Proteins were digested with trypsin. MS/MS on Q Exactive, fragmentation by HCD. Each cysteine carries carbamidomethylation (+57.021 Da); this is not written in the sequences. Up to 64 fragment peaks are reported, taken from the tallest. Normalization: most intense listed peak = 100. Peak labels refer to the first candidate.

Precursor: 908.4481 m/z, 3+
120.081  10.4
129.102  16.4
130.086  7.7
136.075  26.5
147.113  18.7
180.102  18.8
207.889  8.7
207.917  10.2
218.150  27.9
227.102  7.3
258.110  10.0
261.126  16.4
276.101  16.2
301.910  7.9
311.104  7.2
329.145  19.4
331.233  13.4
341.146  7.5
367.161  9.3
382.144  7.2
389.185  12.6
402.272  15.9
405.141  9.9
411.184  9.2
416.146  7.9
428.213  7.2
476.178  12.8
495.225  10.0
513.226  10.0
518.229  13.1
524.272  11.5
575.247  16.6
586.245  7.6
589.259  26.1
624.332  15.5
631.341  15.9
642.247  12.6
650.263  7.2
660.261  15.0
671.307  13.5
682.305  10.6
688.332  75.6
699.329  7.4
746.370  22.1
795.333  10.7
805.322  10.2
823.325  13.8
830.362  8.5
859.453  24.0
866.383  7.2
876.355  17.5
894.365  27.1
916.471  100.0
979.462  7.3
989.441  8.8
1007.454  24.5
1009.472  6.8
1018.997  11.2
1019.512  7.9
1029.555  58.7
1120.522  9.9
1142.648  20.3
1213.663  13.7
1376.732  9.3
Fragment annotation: 129.102 y1-H2O | 130.086 y1-NH3 | 136.075 imm. Y | 147.113 y1 | 218.150 y2 | 227.102 internal PE | 258.110 internal QE | 261.126 b2 | 276.101 internal M[+15.9949]Q | 311.104 internal M[+15.9949]Y | 329.145 internal QEA | 331.233 y3 | 382.144 internal AM[+15.9949]Y | 389.185 b3 | 402.272 y4 | 405.141 internal M[+15.9949]QE | 428.213 internal QEAV | 476.178 internal M[+15.9949]QEA | 495.225 internal M[+15.9949]YAI | 513.226 internal PEGTGA | 518.229 b4 | 589.259 b5 | 624.332 b6-CH4SO | 631.341 y6 | 671.307 b6-NH3 | 688.332 b6 | 746.370 y7 | 859.453 y8 | 916.471 y9 | 1029.555 y10 | 1142.648 y11 | 1213.663 y12 | 1376.732 y13
Peptide call: LM[+15.9949]QEAVPEGTGAM[+15.9949]YAIIGLDNDAIAK - 0.99
PTMs: oxidation on M2 and oxidation on M13
Molecular formula: C117H191N29O41S2
Monoisotopic mass: 2722.3194 Da
Share of listed intensity explained: 66%
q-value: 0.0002
Order not shown by the fragments: L1-M2, P7-M13, N21-D22